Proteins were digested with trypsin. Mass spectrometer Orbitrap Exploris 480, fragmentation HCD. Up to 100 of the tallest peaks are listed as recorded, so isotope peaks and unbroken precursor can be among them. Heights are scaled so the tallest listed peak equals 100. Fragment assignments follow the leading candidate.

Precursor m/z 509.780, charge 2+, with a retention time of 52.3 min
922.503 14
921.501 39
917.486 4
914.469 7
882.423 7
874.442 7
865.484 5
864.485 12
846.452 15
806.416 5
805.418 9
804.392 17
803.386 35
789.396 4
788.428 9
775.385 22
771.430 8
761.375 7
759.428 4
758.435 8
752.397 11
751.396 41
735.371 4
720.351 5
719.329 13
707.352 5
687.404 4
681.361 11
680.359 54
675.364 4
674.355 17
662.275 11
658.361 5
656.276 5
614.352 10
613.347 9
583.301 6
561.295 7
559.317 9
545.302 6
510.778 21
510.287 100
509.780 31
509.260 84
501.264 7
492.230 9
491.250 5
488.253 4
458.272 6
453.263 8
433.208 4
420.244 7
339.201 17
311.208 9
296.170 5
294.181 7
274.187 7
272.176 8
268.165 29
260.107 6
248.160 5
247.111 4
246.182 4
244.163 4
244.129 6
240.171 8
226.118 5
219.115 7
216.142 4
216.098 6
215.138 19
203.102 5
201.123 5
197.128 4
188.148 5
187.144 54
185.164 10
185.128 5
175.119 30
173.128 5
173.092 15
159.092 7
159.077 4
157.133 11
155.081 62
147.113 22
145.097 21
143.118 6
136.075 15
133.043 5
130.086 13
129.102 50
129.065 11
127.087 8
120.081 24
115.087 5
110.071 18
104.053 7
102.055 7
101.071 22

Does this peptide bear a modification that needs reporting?
Modifications to report: none.

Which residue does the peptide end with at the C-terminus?
Lysine (K).

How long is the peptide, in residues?
Its length is 10 residues.

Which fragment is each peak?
{"127.087": "a2", "129.102": "y1-H2O", "130.086": "y1-NH3", "136.075": "Y immonium", "147.113": "y1", "155.081": "b2", "240.171": "a3", "248.160": "y2", "268.165": "b3", "311.208": "a4", "339.201": "b4", "420.244": "y4", "433.208": "int APYT", "501.264": "parent-NH3++", "509.780": "parent++", "583.301": "y5", "680.359": "y6", "681.361": "y6 isotope", "751.396": "y7", "752.397": "y7 isotope", "864.485": "y8", "865.484": "y8 isotope", "921.501": "y9", "922.503": "y9 isotope"}

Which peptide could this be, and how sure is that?
PGIAPYTATK
ID confidence: 99%

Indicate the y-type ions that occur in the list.
y1, y2, y4, y5, y6, y7, y8 and y9.

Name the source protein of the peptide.
Gluconate 5-dehydrogenase (gno2, Q1M6V3, Rhizobium johnstonii), residues 165 to 174 (shared; other genes: 28).

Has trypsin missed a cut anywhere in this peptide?
No.

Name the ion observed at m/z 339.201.
At m/z 339.201 the ion is b4, which denotes the first 4 residues (PGIA), charge 1+.